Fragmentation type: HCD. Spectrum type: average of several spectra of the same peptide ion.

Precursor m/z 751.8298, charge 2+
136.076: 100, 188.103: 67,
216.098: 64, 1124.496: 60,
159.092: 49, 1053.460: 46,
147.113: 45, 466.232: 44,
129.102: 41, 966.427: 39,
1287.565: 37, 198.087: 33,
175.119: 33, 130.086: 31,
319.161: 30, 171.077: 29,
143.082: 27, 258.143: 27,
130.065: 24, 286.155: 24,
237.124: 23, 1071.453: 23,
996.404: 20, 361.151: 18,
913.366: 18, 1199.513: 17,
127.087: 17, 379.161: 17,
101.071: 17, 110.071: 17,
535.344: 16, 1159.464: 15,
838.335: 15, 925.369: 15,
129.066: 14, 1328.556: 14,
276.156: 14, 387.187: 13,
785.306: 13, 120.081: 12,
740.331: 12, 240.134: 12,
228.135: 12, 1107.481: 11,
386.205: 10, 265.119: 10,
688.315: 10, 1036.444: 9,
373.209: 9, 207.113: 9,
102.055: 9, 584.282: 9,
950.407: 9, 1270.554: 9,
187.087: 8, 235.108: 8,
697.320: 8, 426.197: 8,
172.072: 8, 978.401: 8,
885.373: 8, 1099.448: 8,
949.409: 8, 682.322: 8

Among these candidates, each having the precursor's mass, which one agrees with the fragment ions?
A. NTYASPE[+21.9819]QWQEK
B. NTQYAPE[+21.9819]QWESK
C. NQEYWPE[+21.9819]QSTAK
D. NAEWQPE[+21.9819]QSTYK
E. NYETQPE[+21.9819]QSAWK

Selected: A, NTYASPE[+21.9819]QWQEK. The matched b and y ions number 11 for A, 6 for B, 1 for C, 1 for D and 2 for E.

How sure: confident
Fragment matches: 101.071 Imm-Q, 102.055 Imm-E, 129.102 y1-H2O+, 130.086 y1-NH3+, 136.076 Imm-Y, 147.113 y1+, 159.092 Imm-W, 188.103 a2+, 198.087 b2-H2O+, 207.113 internal YA-CO, 216.098 b2+, 235.108 internal YA, 237.124 internal TY-CO, 258.143 y2-H2O+, 265.119 internal TY, 276.156 y2+, 361.151 b3-H2O+, 379.161 b3+, 386.205 y3-H2O+, 387.187 y3-NH3+, 785.306 b7+, 885.373 a8+, 913.366 b8+, 949.409 y7-NH3+, 950.407 y7-NH3+ 13C, 966.427 y7+, 1036.444 y8-NH3+, 1053.460 y8+, 1071.453 a9+, 1099.448 b9+, 1107.481 y9-NH3+, 1124.496 y9+, 1287.565 y10+